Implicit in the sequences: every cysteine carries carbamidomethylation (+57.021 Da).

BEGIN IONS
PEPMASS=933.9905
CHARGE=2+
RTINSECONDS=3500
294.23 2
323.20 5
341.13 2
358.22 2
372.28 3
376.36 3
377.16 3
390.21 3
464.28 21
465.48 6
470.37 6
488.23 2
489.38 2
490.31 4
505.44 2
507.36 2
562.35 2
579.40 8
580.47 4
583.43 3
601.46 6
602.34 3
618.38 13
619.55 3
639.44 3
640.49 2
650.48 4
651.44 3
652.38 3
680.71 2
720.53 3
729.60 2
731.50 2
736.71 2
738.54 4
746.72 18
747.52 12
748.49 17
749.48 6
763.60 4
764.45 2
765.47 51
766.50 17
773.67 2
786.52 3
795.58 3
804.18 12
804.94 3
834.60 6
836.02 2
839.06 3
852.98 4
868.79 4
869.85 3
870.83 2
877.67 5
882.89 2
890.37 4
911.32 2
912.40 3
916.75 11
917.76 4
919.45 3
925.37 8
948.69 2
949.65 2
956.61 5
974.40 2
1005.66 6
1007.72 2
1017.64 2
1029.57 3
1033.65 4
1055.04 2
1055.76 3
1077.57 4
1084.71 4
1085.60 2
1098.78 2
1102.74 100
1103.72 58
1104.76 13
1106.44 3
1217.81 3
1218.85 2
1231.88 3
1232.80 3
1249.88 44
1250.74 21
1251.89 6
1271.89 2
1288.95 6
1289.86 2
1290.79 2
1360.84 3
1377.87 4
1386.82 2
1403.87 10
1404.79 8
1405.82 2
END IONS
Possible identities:
  IFDNKFPGNALAN[Deamidated]GLFK (near certain, 99%)
Formula: C88H131N21O24
Monoisotopic mass: 1865.9676 Da
Precursor mass error: -0.6 ppm
Matched intensity: 69%
Organism: Trypanosoma brucei
Peaks accounted for: {"294.23": "y2", "376.36": "b3", "464.28": "y4", "490.31": "b4", "562.35": "y5-NH3", "579.40": "y5", "601.46": "b5-NH3", "602.34": "b5-NH3 isotope", "618.38": "b5", "619.55": "b5 isotope", "650.48": "y6", "746.72": "y14++", "748.49": "b6-NH3", "749.48": "b6-NH3 isotope", "763.60": "y7", "764.45": "y7 isotope", "765.47": "b6", "766.50": "b6 isotope", "804.18": "y15++", "919.45": "b8", "925.37": "precursor-H2O++", "948.69": "y9", "1033.65": "b9", "1102.74": "y11", "1103.72": "y11 isotope", "1217.81": "b11", "1218.85": "b11 isotope", "1232.80": "y12-NH3", "1249.88": "y12", "1250.74": "y12 isotope", "1288.95": "b12", "1289.86": "b12 isotope", "1360.84": "y13-NH3", "1377.87": "y13", "1386.82": "b13-NH3", "1403.87": "b13", "1404.79": "b13 isotope"}

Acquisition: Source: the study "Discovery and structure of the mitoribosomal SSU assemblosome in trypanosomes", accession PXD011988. Taxon: Trypanosoma brucei brucei TREU927. Conditions of this sample: strain: TREU927; material: affinity-purified mitoribosomal small subunit assembly intermediate. Enzyme: trypsin. Instrument = LTQ Orbitrap Elite. Fragment tolerance: 0.5 m/z.